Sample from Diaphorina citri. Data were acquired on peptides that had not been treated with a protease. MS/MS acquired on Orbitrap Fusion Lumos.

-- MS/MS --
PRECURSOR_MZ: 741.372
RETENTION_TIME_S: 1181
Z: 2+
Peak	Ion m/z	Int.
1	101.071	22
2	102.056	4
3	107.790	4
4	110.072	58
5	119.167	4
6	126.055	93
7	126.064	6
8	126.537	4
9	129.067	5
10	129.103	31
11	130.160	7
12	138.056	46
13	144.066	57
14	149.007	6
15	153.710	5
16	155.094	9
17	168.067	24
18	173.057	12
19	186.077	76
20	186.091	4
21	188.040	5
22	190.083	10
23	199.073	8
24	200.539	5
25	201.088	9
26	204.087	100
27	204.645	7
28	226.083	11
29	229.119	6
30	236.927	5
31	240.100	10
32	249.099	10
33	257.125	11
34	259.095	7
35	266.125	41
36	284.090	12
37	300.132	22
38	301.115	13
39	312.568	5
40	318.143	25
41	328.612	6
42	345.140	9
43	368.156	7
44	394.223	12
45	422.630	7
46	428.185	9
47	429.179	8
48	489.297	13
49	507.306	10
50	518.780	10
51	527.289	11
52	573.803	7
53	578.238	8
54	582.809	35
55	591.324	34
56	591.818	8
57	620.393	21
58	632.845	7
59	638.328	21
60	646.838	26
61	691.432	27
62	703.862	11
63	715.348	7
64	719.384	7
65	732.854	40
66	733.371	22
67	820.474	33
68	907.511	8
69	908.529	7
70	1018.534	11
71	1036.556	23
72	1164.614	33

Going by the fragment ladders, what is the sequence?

Precursor neutral mass is 1480.729 Da (m/z 741.372, charge state 2+).

The b series goes from the N-terminus, and its starting value is a proton (1.007):
b2 266.125: +265.118 = tentatively H + Q, order unknown
b3 394.223: +128.098 = K
b4 507.306: +113.083 = L/I
b5 620.393: +113.087 = L/I
b6 691.432: +71.039 = A
b7 820.474: +129.042 = E
b8 907.511: +87.037 = S
b9 1036.556: +129.045 = E
b10 1164.614: +128.058 = Q
Subtracting water and the last b ion from MH+: 299.11 = a stretch of undetermined residues

That gives [265.118]KLLAESEQ[299.11]; these steps do not settle the rest. L = Leu or Ile.

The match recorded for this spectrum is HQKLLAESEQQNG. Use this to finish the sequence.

265.118: HQ, 265.117 by calculation
299.11: QNG, 299.123 by calculation
The peptide's calculated mass is 1480.727 Da.

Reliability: 0.99
Fragment assignments: 101.071 is Q immonium; 102.056 is E immonium; 110.072 is H immonium; 173.057 is y2-17; 190.083 is y2; 249.099 is b2-17; 266.125 is b2; 300.132 is y3-18; 301.115 is y3-17; 318.143 is y3; 394.223 is b3; 429.179 is y4-17; 489.297 is b4-18; 507.306 is b4; 518.780 is b9^2; 573.803 is b10-18^2; 582.809 is b10^2; 620.393 is b5; 638.328 is b11-17^2; 646.838 is b11^2; 691.432 is b6; 703.862 is b12^2; 820.474 is b7; 907.511 is b8; 1018.534 is b9-18; 1036.556 is b9; 1164.614 is b10